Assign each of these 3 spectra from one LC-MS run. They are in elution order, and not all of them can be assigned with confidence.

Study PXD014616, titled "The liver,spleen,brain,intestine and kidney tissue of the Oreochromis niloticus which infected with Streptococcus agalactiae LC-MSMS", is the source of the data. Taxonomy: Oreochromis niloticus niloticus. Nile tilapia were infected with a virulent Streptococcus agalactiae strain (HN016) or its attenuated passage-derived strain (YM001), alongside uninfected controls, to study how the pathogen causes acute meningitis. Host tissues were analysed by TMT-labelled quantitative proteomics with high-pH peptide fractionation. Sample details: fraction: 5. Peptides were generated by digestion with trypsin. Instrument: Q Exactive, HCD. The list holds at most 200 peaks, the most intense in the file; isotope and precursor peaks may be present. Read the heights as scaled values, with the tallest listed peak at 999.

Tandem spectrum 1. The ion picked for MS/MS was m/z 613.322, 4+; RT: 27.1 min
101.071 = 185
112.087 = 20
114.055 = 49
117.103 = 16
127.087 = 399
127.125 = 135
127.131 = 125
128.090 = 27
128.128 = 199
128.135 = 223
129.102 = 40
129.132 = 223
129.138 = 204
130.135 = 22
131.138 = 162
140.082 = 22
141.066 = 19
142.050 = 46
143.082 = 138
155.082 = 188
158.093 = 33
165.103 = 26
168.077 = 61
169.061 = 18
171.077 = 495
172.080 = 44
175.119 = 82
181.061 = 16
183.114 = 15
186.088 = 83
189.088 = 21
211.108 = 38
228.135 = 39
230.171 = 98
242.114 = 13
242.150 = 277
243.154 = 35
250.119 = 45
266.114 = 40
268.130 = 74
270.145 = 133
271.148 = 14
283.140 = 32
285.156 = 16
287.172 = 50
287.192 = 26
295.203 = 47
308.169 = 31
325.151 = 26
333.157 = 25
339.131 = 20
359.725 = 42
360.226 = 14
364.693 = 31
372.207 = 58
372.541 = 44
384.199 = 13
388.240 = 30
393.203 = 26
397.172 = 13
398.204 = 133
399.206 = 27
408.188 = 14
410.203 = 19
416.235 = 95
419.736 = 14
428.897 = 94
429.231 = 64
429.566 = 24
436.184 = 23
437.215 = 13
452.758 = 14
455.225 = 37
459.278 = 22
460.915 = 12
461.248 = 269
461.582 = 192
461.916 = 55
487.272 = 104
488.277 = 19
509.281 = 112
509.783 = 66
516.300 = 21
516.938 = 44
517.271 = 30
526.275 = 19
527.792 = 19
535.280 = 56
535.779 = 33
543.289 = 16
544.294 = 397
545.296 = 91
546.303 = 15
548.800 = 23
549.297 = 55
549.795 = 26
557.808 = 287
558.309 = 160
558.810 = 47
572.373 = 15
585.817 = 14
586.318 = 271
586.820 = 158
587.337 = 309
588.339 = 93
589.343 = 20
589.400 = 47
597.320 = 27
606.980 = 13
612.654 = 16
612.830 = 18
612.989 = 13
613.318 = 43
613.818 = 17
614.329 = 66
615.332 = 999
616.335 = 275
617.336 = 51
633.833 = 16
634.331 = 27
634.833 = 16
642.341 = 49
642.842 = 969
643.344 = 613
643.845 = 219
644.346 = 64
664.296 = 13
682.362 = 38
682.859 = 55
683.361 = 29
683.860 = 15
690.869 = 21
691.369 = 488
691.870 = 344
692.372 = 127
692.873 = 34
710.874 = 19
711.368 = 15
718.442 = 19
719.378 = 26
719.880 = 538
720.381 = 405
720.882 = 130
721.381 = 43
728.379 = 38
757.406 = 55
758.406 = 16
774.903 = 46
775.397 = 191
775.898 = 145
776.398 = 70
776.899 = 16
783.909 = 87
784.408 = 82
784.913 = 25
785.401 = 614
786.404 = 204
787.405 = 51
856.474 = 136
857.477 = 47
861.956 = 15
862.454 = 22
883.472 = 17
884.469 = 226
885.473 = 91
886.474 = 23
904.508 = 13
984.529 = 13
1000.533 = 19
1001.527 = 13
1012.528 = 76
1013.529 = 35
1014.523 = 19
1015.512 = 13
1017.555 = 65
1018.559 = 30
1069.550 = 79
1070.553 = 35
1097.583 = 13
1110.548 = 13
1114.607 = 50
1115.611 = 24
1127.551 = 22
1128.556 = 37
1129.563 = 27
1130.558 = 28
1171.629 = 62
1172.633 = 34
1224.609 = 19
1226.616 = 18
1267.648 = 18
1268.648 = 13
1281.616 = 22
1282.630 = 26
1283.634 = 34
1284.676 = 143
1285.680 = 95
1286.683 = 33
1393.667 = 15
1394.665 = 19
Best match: [+229.1629]-GEAGAP[+15.9949]GVQGPP[+15.9949]GPP[+15.9949]GEEGK[+229.1629]R
Reliability: medium, 75%
Not ruled out: none found
Fragment annotation: 175.119 is y1, 589.400 is y3, 295.203 is y3++, 718.442 is y4, 359.725 is y4++, 904.508 is y6, 452.758 is y6++, 1017.555 is y7, 509.281 is y7++, 1114.607 is y8, 557.808 is y8++, 372.207 is y8+++, 1171.629 is y9, 586.318 is y9++, 1284.676 is y10, 642.842 is y10++, 428.897 is y10+++, 691.369 is y11++, 461.248 is y11+++, 719.880 is y12++, 783.909 is y13++, 861.956 is y15++, 287.192 is b1, 416.235 is b2, 487.272 is b3, 544.294 is b4, 615.332 is b5, 728.379 is b6, 785.401 is b7, 884.469 is b8, 1012.528 is b9, 1069.550 is b10, 158.093 is y1-NH3, 572.373 is y3-NH3, 1000.533 is y7-NH3, 1097.583 is y8-NH3, 548.800 is y8-H2O++, 549.297 is y8-NH3++, 1267.648 is y10-NH3, 633.833 is y10-H2O++, 634.331 is y10-NH3++, 682.362 is y11-H2O++, 682.859 is y11-NH3++, 710.874 is y12-H2O++, 774.903 is y13-H2O++, 775.397 is y13-NH3++, 597.320 is b5-H2O, 388.240 is a2, 459.278 is a3, 516.300 is a4, 587.337 is a5, 757.406 is a7, 856.474 is a8, 984.529 is a9, 127.087 is int(GP-CO), 143.082 is int(P[+15.9949]G-CO), 155.082 is int(GP), 171.077 is int(P[+15.9949]G), 183.114 is int(PP[+15.9949]-CO), 186.088 is int(QG), 211.108 is int(PP[+15.9949]), 228.135 is int(VQ), 242.114 is int(GAP[+15.9949]), 268.130 is int(GPP[+15.9949]), 270.145 is int(P[+15.9949]GV), 283.140 is int(QGP), 285.156 is int(GVQ), 325.151 is int(GPP[+15.9949]G), 397.172 is int(PP[+15.9949]GE), 398.204 is int(P[+15.9949]GVQ), 455.225 is int(P[+15.9949]GVQG), 101.071 is Q immonium, 112.087 is R-NH3 immonium, 230.171 is whole tag, 127.125 is tag reporter, 127.131 is tag reporter, 128.128 is tag reporter, 128.135 is tag reporter, 129.132 is tag reporter, 129.138 is tag reporter, 130.135 is tag reporter, 131.138 is tag reporter, 128.090 is int(GP-CO) 13C, 172.080 is int(P[+15.9949]G) 13C, 271.148 is int(P[+15.9949]GV) 13C, 360.226 is y4++ 13C, 372.541 is y8+++ 13C, 399.206 is int(P[+15.9949]GVQ) 13C, 429.231 is y10+++ 13C, 429.566 is y10+++ 13C2, 461.582 is y11+++ 13C, 461.916 is y11+++ 13C2, 488.277 is b3 13C, 509.783 is y7++ 13C, 545.296 is b4 13C, 546.303 is b4 13C2, 549.795 is y8-NH3++ 13C, 558.309 is y8++ 13C, 558.810 is y8++ 13C2, 586.820 is y9++ 13C, 588.339 is a5 13C, 589.343 is a5 13C2, 616.335 is b5 13C, 617.336 is b5 13C2, 634.833 is y10-NH3++ 13C, 643.344 is y10++ 13C, 643.845 is y10++ 13C2, 644.346 is y10++ 13C3, 683.361 is y11-NH3++ 13C, 683.860 is y11-NH3++ 13C2, 691.870 is y11++ 13C, 692.372 is y11++ 13C2, 692.873 is y11++ 13C3, 720.381 is y12++ 13C, 720.882 is y12++ 13C2, 721.381 is y12++ 13C3, 758.406 is a7 13C, 775.898 is y13-NH3++ 13C, 776.398 is y13-NH3++ 13C2, 776.899 is y13-NH3++ 13C3, 784.408 is y13++ 13C, 784.913 is y13++ 13C2, 786.404 is b7 13C, 787.405 is b7 13C2, 857.477 is a8 13C, 862.454 is y15++ 13C, 885.473 is b8 13C, 886.474 is b8 13C2, 1001.527 is y7-NH3 13C, 1013.529 is b9 13C, 1018.559 is y7 13C, 1070.553 is b10 13C, 1115.611 is y8 13C, 1172.633 is y9 13C, 1268.648 is y10-NH3 13C, 1285.680 is y10 13C, 1286.683 is y10 13C2

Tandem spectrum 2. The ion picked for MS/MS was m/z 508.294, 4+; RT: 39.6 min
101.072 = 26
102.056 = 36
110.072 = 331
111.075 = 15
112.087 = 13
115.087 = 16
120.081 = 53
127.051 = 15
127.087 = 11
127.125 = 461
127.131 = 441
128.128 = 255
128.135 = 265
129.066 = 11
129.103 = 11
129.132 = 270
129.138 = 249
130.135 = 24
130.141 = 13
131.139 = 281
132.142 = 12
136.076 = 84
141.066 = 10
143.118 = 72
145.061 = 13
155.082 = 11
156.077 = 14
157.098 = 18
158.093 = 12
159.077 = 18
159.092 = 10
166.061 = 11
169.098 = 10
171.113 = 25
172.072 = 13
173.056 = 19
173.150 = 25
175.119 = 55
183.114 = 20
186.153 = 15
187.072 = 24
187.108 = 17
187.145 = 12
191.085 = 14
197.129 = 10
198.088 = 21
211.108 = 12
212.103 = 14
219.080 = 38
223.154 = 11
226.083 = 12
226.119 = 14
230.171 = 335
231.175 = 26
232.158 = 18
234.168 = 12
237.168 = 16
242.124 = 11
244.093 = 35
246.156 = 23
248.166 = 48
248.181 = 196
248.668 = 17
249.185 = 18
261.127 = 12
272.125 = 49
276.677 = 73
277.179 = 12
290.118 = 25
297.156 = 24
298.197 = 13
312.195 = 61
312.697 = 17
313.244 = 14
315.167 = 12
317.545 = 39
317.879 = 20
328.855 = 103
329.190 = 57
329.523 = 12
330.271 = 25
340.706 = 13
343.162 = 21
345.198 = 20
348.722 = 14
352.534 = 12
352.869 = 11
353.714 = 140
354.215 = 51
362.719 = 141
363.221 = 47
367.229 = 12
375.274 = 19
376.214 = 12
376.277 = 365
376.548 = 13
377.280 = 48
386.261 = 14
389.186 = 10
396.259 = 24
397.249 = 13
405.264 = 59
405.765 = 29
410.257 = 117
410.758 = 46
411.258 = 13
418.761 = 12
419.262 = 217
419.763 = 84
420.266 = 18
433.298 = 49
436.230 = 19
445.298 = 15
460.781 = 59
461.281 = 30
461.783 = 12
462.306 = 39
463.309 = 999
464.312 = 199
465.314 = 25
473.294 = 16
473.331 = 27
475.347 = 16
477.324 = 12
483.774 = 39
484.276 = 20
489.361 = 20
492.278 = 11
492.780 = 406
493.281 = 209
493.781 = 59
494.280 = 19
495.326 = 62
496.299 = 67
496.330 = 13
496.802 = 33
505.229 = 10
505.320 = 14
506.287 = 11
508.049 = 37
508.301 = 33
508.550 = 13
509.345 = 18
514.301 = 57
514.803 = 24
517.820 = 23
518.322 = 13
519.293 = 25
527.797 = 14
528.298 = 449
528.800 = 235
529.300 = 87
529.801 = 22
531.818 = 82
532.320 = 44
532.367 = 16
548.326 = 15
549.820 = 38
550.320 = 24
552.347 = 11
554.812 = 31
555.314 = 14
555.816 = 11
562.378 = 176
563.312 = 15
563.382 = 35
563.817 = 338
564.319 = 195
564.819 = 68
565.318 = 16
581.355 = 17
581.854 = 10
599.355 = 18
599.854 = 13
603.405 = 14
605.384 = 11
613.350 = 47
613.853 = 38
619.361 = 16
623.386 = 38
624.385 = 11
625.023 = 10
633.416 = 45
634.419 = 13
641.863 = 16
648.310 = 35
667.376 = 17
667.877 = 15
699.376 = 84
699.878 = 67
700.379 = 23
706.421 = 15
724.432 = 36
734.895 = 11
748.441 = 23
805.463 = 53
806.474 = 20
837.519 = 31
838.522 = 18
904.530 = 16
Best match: [+229.1629]-KHGATIM[+15.9949]AAVGDAVSK[+229.1629]
Reliability: low, 60%
Not ruled out: K[+229.1629]HGATIM[+15.9949]AAVGDAVSK[+229.1629] - low, 40%
Positional isomers that this scan does not fully resolve.
Species: Oreochromis niloticus
Fragment annotation (best match): 376.277 is y1, 463.309 is y2, 232.158 is y2++, 562.378 is y3, 633.416 is y4, 748.441 is y5, 805.463 is y6, 904.530 is y7, 495.326 is b2, 248.166 is b2++, 552.347 is b3, 276.677 is b3++, 623.386 is b4, 312.195 is b4++, 724.432 is b5, 362.719 is b5++, 837.519 is b6, 419.262 is b6++, 492.780 is b7++, 328.855 is b7+++, 528.298 is b8++, 352.534 is b8+++, 563.817 is b9++, 376.214 is b9+++, 613.350 is b10++, 641.863 is b11++, 699.376 is b12++, 734.895 is b13++, 445.298 is y2-H2O, 223.154 is y2-H2O++, 706.421 is b5-H2O, 353.714 is b5-H2O++, 410.257 is b6-H2O++, 483.774 is b7-H2O++, 519.293 is b8-H2O++, 554.812 is b9-H2O++, 330.271 is a1, 101.072 is int(GA-CO), 129.066 is int(GA), 129.103 is int(VG-CO), 143.118 is int(AV-CO), 145.061 is int(GD-CO), 157.098 is int(VG), 159.077 is int(DA-CO), 169.098 is int(VS-H2O), 171.113 is int(AV), 173.056 is int(GD), 187.072 is int(DA), 187.108 is int(VS), 191.085 is int(M[+15.9949]A-CO), 219.080 is int(M[+15.9949]A), 244.093 is int(GDA), 261.127 is int(IM[+15.9949]), 272.125 is int(VGD), 290.118 is int(M[+15.9949]AA), 343.162 is int(AVGD), 389.186 is int(M[+15.9949]AAV), 110.072 is H immonium, 230.171 is whole tag, 127.125 is tag reporter, 127.131 is tag reporter, 128.128 is tag reporter, 128.135 is tag reporter, 129.132 is tag reporter, 129.138 is tag reporter, 130.135 is tag reporter, 130.141 is tag reporter, 131.139 is tag reporter, 111.075 is H immonium 13C, 132.142 is tag reporter 13C, 231.175 is whole tag 13C, 248.668 is b2++ 13C, 277.179 is b3++ 13C, 312.697 is b4++ 13C, 329.190 is b7+++ 13C, 329.523 is b7+++ 13C2, 352.869 is b8+++ 13C, 354.215 is b5-H2O++ 13C, 363.221 is b5++ 13C, 376.548 is b9+++ 13C, 377.280 is y1 13C, 410.758 is b6-H2O++ 13C, 411.258 is b6-H2O++ 13C2, 419.763 is b6++ 13C, 420.266 is b6++ 13C2, 464.312 is y2 13C, 465.314 is y2 13C2, 484.276 is b7-H2O++ 13C, 493.281 is b7++ 13C, 493.781 is b7++ 13C2, 494.280 is b7++ 13C3, 496.330 is b2 13C, 528.800 is b8++ 13C, 529.300 is b8++ 13C2, 529.801 is b8++ 13C3, 555.314 is b9-H2O++ 13C, 555.816 is b9-H2O++ 13C2, 563.382 is y3 13C, 564.319 is b9++ 13C, 564.819 is b9++ 13C2, 565.318 is b9++ 13C3, 613.853 is b10++ 13C, 624.385 is b4 13C, 634.419 is y4 13C, 699.878 is b12++ 13C, 700.379 is b12++ 13C2, 838.522 is b6 13C

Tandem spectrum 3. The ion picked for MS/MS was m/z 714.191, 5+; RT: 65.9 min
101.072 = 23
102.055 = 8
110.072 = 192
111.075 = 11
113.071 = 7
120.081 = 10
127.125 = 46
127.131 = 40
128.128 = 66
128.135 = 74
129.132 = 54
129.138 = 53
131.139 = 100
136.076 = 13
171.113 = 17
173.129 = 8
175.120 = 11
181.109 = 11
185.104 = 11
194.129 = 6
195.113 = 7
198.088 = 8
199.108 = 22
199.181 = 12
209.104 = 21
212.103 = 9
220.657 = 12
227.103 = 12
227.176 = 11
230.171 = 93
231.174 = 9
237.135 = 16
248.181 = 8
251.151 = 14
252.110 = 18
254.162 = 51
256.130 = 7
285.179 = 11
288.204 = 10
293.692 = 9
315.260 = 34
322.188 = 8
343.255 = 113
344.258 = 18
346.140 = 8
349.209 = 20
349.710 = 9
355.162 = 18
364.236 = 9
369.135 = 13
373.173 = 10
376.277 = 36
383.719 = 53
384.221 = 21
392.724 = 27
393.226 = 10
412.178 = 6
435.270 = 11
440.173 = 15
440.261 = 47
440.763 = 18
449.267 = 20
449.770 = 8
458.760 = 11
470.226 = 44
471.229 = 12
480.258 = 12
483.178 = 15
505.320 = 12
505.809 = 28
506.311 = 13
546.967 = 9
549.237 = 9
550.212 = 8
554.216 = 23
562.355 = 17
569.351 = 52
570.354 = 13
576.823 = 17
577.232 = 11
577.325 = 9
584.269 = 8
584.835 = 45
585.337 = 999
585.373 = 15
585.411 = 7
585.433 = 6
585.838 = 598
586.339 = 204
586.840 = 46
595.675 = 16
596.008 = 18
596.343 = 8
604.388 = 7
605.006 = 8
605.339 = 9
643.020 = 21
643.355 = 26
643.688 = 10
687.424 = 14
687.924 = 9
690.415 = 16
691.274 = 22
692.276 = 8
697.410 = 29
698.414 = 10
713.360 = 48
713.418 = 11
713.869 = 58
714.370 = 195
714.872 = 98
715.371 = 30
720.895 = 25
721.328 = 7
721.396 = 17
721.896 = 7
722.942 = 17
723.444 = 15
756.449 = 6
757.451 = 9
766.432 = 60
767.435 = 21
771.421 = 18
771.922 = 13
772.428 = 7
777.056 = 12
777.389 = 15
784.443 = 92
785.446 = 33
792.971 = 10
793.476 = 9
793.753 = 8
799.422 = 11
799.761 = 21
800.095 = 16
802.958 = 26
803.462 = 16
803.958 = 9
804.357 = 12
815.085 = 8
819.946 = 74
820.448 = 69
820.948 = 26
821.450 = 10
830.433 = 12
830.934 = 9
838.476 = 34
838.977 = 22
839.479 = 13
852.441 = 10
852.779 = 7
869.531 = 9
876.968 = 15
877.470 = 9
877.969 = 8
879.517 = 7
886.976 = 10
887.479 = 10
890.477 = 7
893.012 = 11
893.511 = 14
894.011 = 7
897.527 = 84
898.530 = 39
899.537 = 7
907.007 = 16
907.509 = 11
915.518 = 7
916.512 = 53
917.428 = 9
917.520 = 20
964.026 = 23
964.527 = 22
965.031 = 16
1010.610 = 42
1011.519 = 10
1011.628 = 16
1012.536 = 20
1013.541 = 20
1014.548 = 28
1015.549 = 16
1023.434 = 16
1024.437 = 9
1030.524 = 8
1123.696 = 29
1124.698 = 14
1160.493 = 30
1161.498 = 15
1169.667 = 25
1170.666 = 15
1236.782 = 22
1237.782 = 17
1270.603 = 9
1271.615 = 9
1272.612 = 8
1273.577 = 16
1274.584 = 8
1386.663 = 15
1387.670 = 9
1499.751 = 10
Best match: [+229.1629]-IPEQSIILLHAC[+57.0215]AHNPTGVDPRPEQWK[+229.1629] isolated at M+2
Reliability: high, 99%
Not ruled out: none found
Elemental formula: C154[13C]8H256N42[15N]2O44S; Bond coverage: 21 of 26; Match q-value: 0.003; Species: Oreochromis niloticus
Fragment annotation: 376.277 is y1, 562.355 is y2, 690.415 is y3, 916.512 is y5, 458.760 is y5++, 1169.667 is y7, 585.337 is y7++, 720.895 is y10++, 771.421 is y11++, 819.946 is y12++, 546.967 is y12+++, 876.968 is y13++, 777.056 is y18+++, 852.441 is y20+++, 343.255 is b1, 569.351 is b3, 697.410 is b4, 784.443 is b5, 897.527 is b6, 1010.610 is b7, 1123.696 is b8, 1236.782 is b9, 687.424 is b10++, 722.942 is b11++, 802.958 is b12++, 838.476 is b13++, 907.007 is b14++, 605.006 is b14+++, 964.026 is b15++, 643.020 is b15+++, 799.422 is b20+++, 576.823 is y7-NH3++, 766.432 is b5-H2O, 879.517 is b6-H2O, 315.260 is a1, 756.449 is a5, 869.531 is a6, 171.113 is int(PT-CO), 181.109 is int(HA-CO), 199.108 is int(PT), 199.181 is int(II-CO), 209.104 is int(HA), 212.103 is int(NP), 227.103 is int(PE), 227.176 is int(II), 251.151 is int(LH), 252.110 is int(HN), 254.162 is int(PR), 256.130 is int(PTG), 322.188 is int(LHA), 355.162 is int(PEQ), 364.236 is int(LLH), 369.135 is int(HAC[+57.0215]), 373.173 is int(TGVD), 435.270 is int(LLHA), 440.173 is int(HAC[+57.0215]A), 470.226 is int(PTGVD), 480.258 is int(PRPE), 483.178 is int(C[+57.0215]AHN), 101.072 is Q immonium, 102.055 is E immonium, 110.072 is H immonium, 230.171 is whole tag, 127.125 is tag reporter, 127.131 is tag reporter, 128.128 is tag reporter, 128.135 is tag reporter, 129.132 is tag reporter, 129.138 is tag reporter, 131.139 is tag reporter, 111.075 is H immonium 13C, 231.174 is whole tag 13C, 344.258 is b1 13C, 471.229 is int(PTGVD) 13C, 570.354 is b3 13C, 577.325 is y7-NH3++ 13C, 605.339 is b14+++ 13C, 643.355 is b15+++ 13C, 643.688 is b15+++ 13C2, 687.924 is b10++ 13C, 698.414 is b4 13C, 721.396 is y10++ 13C, 721.896 is y10++ 13C2, 723.444 is b11++ 13C, 757.451 is a5 13C, 767.435 is b5-H2O 13C, 771.922 is y11++ 13C, 772.428 is y11++ 13C2, 777.389 is y18+++ 13C, 785.446 is b5 13C, 799.761 is b20+++ 13C, 800.095 is b20+++ 13C2, 803.462 is b12++ 13C, 803.958 is b12++ 13C2, 820.448 is y12++ 13C, 820.948 is y12++ 13C2, 821.450 is y12++ 13C3, 838.977 is b13++ 13C, 839.479 is b13++ 13C2, 852.779 is y20+++ 13C, 877.470 is y13++ 13C, 877.969 is y13++ 13C2, 898.530 is b6 13C, 899.537 is b6 13C2, 907.509 is b14++ 13C, 917.520 is y5 13C, 964.527 is b15++ 13C, 965.031 is b15++ 13C2, 1124.698 is b8 13C, 1170.666 is y7 13C, 1237.782 is b9 13C